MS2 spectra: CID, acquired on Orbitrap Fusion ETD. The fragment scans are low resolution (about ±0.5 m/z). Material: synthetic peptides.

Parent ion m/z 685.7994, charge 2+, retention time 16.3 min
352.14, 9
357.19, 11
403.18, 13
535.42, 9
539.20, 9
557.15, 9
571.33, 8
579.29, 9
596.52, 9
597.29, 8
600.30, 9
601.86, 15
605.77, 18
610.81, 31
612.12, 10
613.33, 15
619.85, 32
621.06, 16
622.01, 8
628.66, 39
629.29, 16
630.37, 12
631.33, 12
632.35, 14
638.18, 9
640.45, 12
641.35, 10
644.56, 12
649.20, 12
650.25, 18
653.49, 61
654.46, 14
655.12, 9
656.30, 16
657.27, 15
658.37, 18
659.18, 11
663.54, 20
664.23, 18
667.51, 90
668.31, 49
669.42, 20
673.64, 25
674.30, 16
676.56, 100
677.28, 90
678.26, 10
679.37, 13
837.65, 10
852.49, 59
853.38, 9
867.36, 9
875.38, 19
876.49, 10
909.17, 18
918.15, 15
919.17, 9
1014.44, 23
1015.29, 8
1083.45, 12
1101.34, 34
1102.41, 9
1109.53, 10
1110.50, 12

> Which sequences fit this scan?
RYVC(+57.02)SNSFSHN [confident]

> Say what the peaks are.
357.19 -> y3, 579.29 -> b4, 867.36 -> b7, 1014.44 -> b8, 1101.34 -> b9, 619.85 -> b10++, 649.20 -> b5-NH3, 1083.45 -> b9-H2O, 676.56 -> precursor-H2O++, 1015.29 -> b8 isotope, 1102.41 -> b9 isotope